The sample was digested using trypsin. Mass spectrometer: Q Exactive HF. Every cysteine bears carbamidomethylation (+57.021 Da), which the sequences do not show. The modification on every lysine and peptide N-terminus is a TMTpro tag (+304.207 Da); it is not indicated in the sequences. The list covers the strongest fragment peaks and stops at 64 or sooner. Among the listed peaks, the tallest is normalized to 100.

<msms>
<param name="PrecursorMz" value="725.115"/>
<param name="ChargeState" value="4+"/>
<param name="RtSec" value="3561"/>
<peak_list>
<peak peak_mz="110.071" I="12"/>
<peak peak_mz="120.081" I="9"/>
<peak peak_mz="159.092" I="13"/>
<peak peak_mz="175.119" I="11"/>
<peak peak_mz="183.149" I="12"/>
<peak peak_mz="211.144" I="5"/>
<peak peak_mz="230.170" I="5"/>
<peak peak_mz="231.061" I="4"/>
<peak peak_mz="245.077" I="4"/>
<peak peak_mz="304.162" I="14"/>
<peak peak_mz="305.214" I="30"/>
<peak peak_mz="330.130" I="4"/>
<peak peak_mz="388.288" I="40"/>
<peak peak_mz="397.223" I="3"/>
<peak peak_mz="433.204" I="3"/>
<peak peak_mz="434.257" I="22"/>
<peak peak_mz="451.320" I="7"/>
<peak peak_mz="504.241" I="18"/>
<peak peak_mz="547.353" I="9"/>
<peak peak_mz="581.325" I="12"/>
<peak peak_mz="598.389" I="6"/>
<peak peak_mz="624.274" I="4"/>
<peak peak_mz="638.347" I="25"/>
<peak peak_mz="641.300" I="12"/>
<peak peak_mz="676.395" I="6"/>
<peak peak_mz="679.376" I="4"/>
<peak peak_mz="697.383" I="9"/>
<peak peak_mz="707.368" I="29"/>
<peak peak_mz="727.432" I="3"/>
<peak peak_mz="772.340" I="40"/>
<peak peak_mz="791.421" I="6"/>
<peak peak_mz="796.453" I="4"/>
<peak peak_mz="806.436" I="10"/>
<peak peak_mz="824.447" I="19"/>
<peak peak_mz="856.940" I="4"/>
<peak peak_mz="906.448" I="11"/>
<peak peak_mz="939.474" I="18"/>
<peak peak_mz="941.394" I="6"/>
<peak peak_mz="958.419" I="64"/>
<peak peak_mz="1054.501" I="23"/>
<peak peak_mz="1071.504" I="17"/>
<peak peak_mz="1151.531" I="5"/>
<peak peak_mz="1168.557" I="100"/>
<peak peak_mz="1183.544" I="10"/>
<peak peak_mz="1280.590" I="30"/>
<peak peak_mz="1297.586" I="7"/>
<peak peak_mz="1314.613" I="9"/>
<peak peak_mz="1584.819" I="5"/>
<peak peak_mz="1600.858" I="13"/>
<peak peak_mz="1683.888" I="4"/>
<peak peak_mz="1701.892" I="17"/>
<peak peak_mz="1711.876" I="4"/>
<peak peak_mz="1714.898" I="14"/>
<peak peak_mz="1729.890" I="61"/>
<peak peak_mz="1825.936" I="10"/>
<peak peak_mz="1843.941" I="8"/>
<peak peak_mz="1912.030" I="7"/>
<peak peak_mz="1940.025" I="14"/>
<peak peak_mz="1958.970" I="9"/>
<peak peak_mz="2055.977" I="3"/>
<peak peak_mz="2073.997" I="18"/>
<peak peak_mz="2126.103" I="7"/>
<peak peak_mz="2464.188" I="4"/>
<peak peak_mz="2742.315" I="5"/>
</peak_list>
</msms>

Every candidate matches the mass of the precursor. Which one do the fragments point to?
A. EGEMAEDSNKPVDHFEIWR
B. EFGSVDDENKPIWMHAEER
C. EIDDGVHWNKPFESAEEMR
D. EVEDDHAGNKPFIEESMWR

It's B: EFGSVDDENKPIWMHAEER.

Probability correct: 99%
Peaks accounted for: y(1) 175.119 | y(2) 304.162 | y(3) 433.204 | y(4) 504.241 | y(5) 641.300 | y(6) 772.340 | y(7) 958.419 | y(8) 1071.504 | y(9) 1168.557 | y(10) 1600.858 | y(11) 1714.898 | y(12) 1843.941 | y(13) 1958.970 | y(14) 2073.997 | y(18) 2464.188 | b(1) 434.257 | b(2) 581.325 | b(3) 638.347 | b(5) 824.447 | b(6) 939.474 | b(7) 1054.501 | b(8) 1183.544 | b(9) 1297.586 | b(10) 1729.890 | b(12) 1940.025 | b(13) 2126.103 | y(5)-NH3 624.274 | y(7)-NH3 941.394 | y(9)-NH3 1151.531 | y(12)-H2O 1825.936 | y(14)-H2O 2055.977 | b(4)-H2O 707.368 | b(5)-H2O 806.436 | b(10)-H2O 1711.876 | b(10)-NH3²⁺ 856.940 | a(5) 796.453 | a(10) 1701.892 | a(12) 1912.030 | internal PI-CO 183.149 | internal PI 211.144 | internal DD 231.061 | internal DE 245.077 | internal VDD 330.130 | internal PIW 397.223 | internal NK 547.353 | internal ENK 676.395 | internal DENK 791.421 | imm(H) 110.071 | imm(F) 120.081 | imm(W) 159.092 | whole tag 305.214